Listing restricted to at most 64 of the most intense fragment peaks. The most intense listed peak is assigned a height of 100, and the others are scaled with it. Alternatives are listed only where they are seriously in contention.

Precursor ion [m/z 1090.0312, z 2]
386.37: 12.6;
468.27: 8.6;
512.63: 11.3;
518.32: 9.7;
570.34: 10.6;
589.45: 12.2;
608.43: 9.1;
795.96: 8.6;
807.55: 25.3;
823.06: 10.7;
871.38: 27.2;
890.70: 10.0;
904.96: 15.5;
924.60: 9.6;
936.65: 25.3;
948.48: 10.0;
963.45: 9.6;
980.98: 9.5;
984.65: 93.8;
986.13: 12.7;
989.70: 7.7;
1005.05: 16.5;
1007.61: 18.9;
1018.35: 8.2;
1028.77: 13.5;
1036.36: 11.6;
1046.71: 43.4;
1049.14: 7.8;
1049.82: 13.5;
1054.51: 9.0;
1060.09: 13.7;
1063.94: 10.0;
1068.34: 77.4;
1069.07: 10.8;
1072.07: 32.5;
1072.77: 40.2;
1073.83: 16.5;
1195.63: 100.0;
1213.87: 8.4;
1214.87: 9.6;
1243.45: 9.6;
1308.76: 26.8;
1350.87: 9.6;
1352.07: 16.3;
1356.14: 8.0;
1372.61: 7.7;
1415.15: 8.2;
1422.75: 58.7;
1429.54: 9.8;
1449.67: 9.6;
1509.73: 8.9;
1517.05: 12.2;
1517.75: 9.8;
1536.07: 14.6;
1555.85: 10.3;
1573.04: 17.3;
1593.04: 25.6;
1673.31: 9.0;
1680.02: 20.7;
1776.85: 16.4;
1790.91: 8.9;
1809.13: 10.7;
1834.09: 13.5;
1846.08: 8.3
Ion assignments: y5 at 518.32; y6 +A at 589.45; y8 +SM at 807.55; y9 +E at 936.65; y10 +A at 1007.61; y12 +TS at 1195.63; y13 +I at 1308.76; y14 +N at 1422.75; y15 +L at 1536.07; y16 +G at 1593.04; y17 +S at 1680.02; y18 +E at 1809.13; y20 2+ +LS at 1005.05; b8 at 871.38; b9 +I at 984.65; b13 at 1372.61; b17 at 1776.85; b18 +G at 1834.09; y4-NH3 at 386.37; y10-H2O at 989.70; y18-H2O at 1790.91; b15-H2O at 1573.04
Ranking: {"[Carbamidomethyl]-ILSESGLNITSAESMADGAQK": 0.85, "other": 0.15}
Mass error: +0.2 ppm
Explained intensity: 49%
Cleavages seen: 15 of 20
Protein match: Succinate--CoA ligase [ADP-forming] subunit beta (sucC, P80886)

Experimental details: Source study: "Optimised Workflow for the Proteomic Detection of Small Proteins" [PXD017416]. Taxonomy: Bacillus subtilis subsp. subtilis str. 168. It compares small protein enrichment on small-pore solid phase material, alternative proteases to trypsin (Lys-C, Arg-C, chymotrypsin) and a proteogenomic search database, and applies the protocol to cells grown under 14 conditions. Sample details: strain: 168 trp+; material: cells; extract: Lys-C digest; method: LTQ Orbitrap Elite, CID. Digest: trypsin. Fragment ions were generated by CID. Low-resolution MS/MS; allow 0.5 m/z on fragment masses.